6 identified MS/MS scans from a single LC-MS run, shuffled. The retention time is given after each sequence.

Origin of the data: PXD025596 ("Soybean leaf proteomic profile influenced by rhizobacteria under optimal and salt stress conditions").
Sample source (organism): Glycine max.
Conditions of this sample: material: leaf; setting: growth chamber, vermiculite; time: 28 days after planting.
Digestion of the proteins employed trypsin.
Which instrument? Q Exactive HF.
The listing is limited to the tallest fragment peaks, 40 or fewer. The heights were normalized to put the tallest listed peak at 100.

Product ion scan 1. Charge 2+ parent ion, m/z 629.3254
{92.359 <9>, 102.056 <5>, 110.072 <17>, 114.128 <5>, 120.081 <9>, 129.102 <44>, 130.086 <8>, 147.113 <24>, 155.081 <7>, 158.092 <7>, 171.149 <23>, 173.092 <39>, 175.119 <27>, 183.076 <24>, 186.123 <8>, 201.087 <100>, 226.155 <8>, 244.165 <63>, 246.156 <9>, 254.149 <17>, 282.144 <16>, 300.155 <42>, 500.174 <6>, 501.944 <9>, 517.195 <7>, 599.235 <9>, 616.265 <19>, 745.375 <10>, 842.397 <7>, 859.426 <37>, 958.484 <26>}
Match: EAVVNSSNNVPK
How sure: confident
Peak identities: a1 = 102.056, y1-H2O = 129.102, y1-NH3 = 130.086, y1 = 147.113, a2 = 173.092, b2-H2O = 183.076, b2 = 201.087, y2-H2O = 226.155, y2 = 244.165, b3-H2O = 282.144, b3 = 300.155, y7 = 745.375, y8-NH3 = 842.397, y8 = 859.426, y9 = 958.484
tR = 46.1 min

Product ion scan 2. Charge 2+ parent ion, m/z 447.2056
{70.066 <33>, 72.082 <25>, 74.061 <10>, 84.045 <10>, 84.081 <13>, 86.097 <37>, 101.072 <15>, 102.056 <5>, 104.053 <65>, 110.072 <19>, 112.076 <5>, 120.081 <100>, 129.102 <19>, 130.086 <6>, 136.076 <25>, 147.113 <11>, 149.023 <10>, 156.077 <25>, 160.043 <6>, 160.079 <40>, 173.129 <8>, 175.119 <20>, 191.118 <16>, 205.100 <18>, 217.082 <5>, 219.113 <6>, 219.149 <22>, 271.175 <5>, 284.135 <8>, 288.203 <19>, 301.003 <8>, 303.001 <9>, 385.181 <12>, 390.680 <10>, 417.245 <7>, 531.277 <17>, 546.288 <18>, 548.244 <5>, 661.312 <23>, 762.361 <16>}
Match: MTDEELR
How sure: confident
Peak identities: immonium T = 74.061, immonium E-H2O = 84.045, immonium L/I = 86.097, immonium E = 102.056, immonium M = 104.053, y1 = 175.119, a2 = 205.100, y2-NH3 = 271.175, y2 = 288.203, y3 = 417.245, y4 = 546.288, y5 = 661.312, y6 = 762.361
tR = 44.0 min

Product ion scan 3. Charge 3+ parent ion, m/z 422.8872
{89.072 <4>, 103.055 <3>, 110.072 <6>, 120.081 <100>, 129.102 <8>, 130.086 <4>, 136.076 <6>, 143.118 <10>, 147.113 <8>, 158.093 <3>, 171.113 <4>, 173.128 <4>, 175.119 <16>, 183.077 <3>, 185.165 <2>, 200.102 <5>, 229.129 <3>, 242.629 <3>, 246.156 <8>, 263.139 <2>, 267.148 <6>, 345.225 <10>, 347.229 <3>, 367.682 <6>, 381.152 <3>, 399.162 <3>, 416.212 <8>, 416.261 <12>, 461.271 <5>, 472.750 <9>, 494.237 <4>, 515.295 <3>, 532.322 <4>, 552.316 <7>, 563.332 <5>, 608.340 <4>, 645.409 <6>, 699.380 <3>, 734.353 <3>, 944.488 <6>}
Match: SSHSLFFNSLK
How sure: confident
Peak identities: immonium H = 110.072, immonium F = 120.081, y1-H2O = 129.102, y1-NH3 = 130.086, y1 = 147.113, y3 = 347.229, b4-H2O = 381.152, b4 = 399.162, y4 = 461.271, b5-H2O = 494.237, y5 = 608.340
tR = 89.5 min

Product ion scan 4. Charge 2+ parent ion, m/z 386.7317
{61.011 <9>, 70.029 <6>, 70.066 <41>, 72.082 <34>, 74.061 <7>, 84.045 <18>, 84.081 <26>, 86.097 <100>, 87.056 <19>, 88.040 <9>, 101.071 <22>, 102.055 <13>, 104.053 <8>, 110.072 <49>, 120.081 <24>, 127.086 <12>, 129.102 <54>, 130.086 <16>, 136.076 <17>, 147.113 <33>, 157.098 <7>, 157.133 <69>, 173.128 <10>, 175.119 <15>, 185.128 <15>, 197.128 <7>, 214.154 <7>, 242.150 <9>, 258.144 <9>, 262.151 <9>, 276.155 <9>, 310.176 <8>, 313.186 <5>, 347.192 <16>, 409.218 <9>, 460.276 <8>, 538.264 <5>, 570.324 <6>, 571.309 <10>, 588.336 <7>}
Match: ALQIAEK
How sure: fairly confident
Peak identities: immonium E-H2O = 84.045, immonium K-NH3 = 84.081, immonium L/I = 86.097, immonium Q = 101.071, immonium E = 102.055, y1-H2O = 129.102, y1-NH3 = 130.086, y1 = 147.113, a2 = 157.133, b2 = 185.128, int. LQ-CO = 214.154, int. LQ = 242.150, y2-H2O = 258.144, y2 = 276.155, b3 = 313.186, y3 = 347.192, y4 = 460.276, y5-H2O = 570.324, y5-NH3 = 571.309, y5 = 588.336
tR = 47.2 min

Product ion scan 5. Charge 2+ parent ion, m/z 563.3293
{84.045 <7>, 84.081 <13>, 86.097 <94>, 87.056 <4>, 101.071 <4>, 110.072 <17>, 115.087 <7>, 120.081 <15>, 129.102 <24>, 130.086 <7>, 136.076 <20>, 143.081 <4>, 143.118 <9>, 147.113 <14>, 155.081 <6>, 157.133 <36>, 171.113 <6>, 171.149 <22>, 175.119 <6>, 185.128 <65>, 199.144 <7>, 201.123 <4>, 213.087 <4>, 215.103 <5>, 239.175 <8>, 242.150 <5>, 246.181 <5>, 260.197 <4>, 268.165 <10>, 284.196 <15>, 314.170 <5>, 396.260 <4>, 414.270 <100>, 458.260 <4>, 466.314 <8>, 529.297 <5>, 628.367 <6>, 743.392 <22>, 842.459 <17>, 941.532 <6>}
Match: LAVVDVDPGLK
How sure: confident
Peak identities: immonium K-NH3 = 84.081, immonium L/I = 86.097, y1-H2O = 129.102, y1-NH3 = 130.086, int. AV-CO = 143.118, y1 = 147.113, int. PG = 155.081, a2 = 157.133, int. AV = 171.113, int. VV-CO = 171.149, b2 = 185.128, int. VV = 199.144, int. DP = 213.087, int. VD = 215.103, y2 = 260.197, int. PGL = 268.165, b3 = 284.196, int. VVD = 314.170, y4-H2O = 396.260, y4 = 414.270, y5 = 529.297, y6 = 628.367, y7 = 743.392, y8 = 842.459, y9 = 941.532
tR = 86.9 min

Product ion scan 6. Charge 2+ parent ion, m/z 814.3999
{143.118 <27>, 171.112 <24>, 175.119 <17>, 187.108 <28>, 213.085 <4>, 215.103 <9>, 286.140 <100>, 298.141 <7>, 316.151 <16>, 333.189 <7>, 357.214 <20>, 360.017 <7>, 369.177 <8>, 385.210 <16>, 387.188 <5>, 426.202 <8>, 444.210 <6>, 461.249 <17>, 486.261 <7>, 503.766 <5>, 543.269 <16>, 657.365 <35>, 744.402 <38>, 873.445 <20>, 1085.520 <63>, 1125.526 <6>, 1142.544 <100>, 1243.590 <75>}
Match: AVDVTGPDESPVQGTR
How sure: confident
Peak identities: a2 = 143.118, b2 = 171.112, y1 = 175.119, int. VD-CO = 187.108, int. PD = 213.085, int. VD = 215.103, b3 = 286.140, int. DVT-H2O = 298.141, int. DVT = 316.151, y3 = 333.189, a4 = 357.214, b4 = 385.210, y4 = 461.249, b5 = 486.261, b6 = 543.269, y6 = 657.365, y7 = 744.402, y8 = 873.445, y10 = 1085.520, y11-NH3 = 1125.526, y11 = 1142.544, y12 = 1243.590
tR = 61.0 min